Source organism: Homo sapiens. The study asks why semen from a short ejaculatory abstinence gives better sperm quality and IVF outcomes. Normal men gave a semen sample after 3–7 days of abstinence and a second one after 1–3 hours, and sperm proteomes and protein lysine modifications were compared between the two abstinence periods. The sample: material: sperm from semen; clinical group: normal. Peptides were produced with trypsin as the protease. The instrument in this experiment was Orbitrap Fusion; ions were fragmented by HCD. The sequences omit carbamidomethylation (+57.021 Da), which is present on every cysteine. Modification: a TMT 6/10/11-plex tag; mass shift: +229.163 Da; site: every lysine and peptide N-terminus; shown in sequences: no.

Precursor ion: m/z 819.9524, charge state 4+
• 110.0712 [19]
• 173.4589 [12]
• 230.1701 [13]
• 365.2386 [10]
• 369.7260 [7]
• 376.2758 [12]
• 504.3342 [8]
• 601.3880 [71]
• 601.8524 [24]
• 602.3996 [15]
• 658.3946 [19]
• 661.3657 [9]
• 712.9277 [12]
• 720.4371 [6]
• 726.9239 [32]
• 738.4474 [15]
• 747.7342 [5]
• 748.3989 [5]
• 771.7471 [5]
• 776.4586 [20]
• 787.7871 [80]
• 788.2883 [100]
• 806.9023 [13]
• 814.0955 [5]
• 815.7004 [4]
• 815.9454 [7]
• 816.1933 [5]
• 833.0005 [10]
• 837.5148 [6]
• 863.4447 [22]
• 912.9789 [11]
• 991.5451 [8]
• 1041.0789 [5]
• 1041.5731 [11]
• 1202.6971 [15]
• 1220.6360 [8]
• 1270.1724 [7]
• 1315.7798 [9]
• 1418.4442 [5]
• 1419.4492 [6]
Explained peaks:
110.07	immonium H
230.17	cleaved tag
369.73	y4^2+
376.28	y1
504.33	y2
601.39	y3
601.85	b6^2+
658.39	b7^2+
661.37	b13^3+
720.44	y4-18
726.92	b8^2+
738.45	y4
747.73	b15^3+
776.46	b9^2+
806.90	y12^2+
814.10	b17^3+
815.70	p-17^4+
815.95	p-17^4+ isotope
816.19	p-17^4+ 2nd isotope
833.00	b10^2+
837.51	y5
863.44	y13^2+
912.98	y14^2+
991.55	b13^2+
1041.08	b14^2+
1041.57	b14^2+ isotope
1202.70	b6
1220.64	b17^2+
1270.17	b18^2+
1315.78	b7
Putative peptide: KLQCVDLHVISN[+0.9840]DVCAQVHPQK [fairly high]
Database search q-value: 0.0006; From protein: Prostate-specific antigen (KLK3, P07288); Residues: 170-191; Neutral mass: 3275.780 Da; Stretches of unproven order: K1-D6, S11-D13, A16-Q17